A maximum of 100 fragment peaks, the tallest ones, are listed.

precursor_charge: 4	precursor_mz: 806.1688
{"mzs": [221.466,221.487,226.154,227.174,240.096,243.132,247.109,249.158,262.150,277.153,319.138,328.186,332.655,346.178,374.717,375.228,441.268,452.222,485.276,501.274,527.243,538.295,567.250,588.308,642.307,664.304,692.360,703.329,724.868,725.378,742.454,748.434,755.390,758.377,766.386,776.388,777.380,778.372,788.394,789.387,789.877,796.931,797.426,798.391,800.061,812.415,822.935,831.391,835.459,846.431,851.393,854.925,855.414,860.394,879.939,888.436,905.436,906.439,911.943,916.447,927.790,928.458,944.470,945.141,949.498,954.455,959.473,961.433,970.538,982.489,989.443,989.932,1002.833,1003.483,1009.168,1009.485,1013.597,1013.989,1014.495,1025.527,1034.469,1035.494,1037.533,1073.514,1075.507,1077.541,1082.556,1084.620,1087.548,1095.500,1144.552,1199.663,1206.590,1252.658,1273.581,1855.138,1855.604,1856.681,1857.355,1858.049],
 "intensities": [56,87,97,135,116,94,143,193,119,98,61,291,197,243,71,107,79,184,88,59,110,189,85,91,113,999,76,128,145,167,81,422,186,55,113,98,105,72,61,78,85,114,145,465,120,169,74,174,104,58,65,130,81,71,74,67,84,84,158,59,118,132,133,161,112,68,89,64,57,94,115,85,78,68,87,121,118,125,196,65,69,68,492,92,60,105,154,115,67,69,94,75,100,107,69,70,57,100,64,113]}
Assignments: 262.150 = y(2), 375.228 = y(3), 538.295 = y(4), 748.434 = y(6), 374.717 = y(6) 2+, 835.459 = y(7), 949.498 = y(8), 1077.541 = y(9), 1206.590 = y(10), 724.868 = y(13) 2+, 798.391 = y(14) 2+, 854.925 = y(15) 2+, 911.943 = y(16) 2+, 1013.989 = y(18) 2+, 927.790 = y(25) 3+, 328.186 = b(3), 441.268 = b(4), 1025.527 = b(9), 1082.556 = b(10), 1252.658 = b(12), 944.470 = b(18) 2+, 758.377 = b(21) 3+, 766.386 = y(14)-CH4SO 2+, 789.387 = y(14)-H2O 2+, 789.877 = y(14)-NH3 2+, 822.935 = y(15)-CH4SO 2+, 846.431 = y(15)-NH3 2+, 319.138 = int(GFN), 1014.495 = y(18) 2+ isotope
First choice: VVELPKTEEGLGFNIM[+15.9949]GGKEQNSPIYISR
Assignment confidence: 0.99
Competing matches: none
PTMs: oxidation on M16
Molecular formula: C142H229N37O46S
Theoretical neutral mass: 3220.6438 Da
Precursor error: +0.7 ppm
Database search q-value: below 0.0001
Protein match: Protein lin-7 homolog C (LIN7C, Q9NUP9)
Residues: 93-121
Organism: Homo sapiens
Observed mass: 3220.646 Da

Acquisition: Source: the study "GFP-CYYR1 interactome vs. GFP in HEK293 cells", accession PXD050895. Taxon: Homo sapiens. Sample details: strain: HEK293; material: cell lysate; extract: GFP-Trap affinity pull-down. Proteolysis: trypsin. Fragmentation by HCD; spectra measured on Q Exactive HF-X.